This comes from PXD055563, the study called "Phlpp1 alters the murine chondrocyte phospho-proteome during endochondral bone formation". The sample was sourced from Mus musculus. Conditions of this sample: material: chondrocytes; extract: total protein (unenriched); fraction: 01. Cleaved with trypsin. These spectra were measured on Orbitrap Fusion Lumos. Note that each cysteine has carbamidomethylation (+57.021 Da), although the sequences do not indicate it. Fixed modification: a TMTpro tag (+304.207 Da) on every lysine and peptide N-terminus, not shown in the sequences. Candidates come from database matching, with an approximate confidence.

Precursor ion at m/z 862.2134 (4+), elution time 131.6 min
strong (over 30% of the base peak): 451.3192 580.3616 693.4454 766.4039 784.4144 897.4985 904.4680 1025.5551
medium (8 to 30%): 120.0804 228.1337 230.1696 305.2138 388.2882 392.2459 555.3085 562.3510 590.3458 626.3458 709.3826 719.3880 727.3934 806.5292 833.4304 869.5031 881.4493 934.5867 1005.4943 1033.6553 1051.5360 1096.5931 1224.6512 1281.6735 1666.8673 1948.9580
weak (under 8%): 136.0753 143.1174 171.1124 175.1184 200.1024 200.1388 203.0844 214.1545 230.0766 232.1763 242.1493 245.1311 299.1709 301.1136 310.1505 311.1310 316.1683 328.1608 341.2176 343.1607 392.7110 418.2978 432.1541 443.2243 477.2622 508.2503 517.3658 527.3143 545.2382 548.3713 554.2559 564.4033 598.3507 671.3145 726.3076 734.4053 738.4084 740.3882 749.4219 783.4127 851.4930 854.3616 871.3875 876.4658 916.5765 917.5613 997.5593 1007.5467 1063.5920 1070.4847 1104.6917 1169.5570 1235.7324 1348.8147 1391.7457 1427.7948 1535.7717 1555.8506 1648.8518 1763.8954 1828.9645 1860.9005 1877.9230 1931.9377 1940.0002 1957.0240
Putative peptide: SYATGIQAQGGTNINDAMLMAVQLLEK
Confidence in the match: almost certain
Next best: none close
Calculated monoisotopic mass: 3444.8242 Da
Precursor mass error: +0.1 ppm
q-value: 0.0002
Species: Bos taurus
Precursor neutral mass: 3444.824 Da
Labelled peaks: Y immonium (136.0753); int(GI-CO) (143.1174); int(GI) (171.1124); int(QA) (200.1024); int(NI-CO) (200.1388); int(AM) (203.0844); int(IQ-CO) (214.1545); int(NI) (228.1337); int(ND) (230.0766); int(IQ) (242.1493); int(ML) (245.1311); int(GIQ) (299.1709); int(NDA) (301.1136); whole tag (305.2138); int(AML) (316.1683); int(QAQ) (328.1608); int(VQL) (341.2176); int(IND) (343.1607); b1 (392.2459); int(NDAM) (432.1541); int(TNIN) (443.2243); y1 (451.3192); a2 (527.3143); b2 (555.3085); y2-H2O (562.3510); y2 (580.3616); a3 (598.3507); b3 (626.3458); y3 (693.4454); b4-H2O (709.3826); b4 (727.3934); b5-H2O (766.4039); b5 (784.4144); y4 (806.5292); a6 (869.5031); b6 (897.4985); y5-H2O (916.5765); y5-NH3 (917.5613); y5 (934.5867); a7 (997.5593); b7-H2O (1007.5467); b7 (1025.5551); y6 (1033.6553); b8 (1096.5931); y7 (1104.6917); b9 (1224.6512); y8 (1235.7324); b10 (1281.6735); y9 (1348.8147); b13-H2O (1535.7717); b14-H2O (1648.8518); b14 (1666.8673); b15-NH3 (1763.8954); b16-H2O (1877.9230); b17-H2O (1948.9580)